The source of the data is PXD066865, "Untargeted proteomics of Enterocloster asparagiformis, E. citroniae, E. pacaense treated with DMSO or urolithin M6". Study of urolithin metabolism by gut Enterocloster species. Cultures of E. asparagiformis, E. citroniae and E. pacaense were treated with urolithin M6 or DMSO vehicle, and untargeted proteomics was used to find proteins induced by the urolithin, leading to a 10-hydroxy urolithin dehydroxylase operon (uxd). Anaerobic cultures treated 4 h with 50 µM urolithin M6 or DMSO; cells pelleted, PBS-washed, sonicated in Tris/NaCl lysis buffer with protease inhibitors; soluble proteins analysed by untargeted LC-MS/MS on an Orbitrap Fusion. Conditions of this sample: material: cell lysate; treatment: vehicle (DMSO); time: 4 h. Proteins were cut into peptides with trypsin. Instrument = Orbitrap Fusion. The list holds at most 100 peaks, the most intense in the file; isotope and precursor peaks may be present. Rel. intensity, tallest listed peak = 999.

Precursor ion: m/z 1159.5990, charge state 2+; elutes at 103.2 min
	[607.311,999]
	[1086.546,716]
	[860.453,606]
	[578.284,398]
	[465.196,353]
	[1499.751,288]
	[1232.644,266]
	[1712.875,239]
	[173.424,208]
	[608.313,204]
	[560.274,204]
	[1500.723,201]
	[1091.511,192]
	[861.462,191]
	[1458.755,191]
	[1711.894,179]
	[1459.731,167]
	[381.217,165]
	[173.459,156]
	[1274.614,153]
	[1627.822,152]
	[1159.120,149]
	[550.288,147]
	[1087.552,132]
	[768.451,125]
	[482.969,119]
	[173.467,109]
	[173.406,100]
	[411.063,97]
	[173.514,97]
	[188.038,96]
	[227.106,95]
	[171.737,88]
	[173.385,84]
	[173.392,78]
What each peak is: y3 381.217; b4 465.196; a5 550.288; b5-H2O 560.274; b5 578.284; y5 607.311; y5 13C 608.313; y8 860.453; y8 13C 861.462; y10 1086.546; y10 13C 1087.552; b11 1232.644; b13 1458.755; y14 1499.751; y15 1627.822; b16 1711.894
Proposed peptide: TYEAIIKGENIPEPGVPESFK 90%
Mods: none; Calculated mass: 2317.1842 Da; Bonds covered: 8 of 20; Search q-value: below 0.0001; Neutral mass: 2317.183 Da; Residues whose order the peaks leave open: T1-A4, G8-I11, P12-E13, P14-V16, P17-E18, S19-K21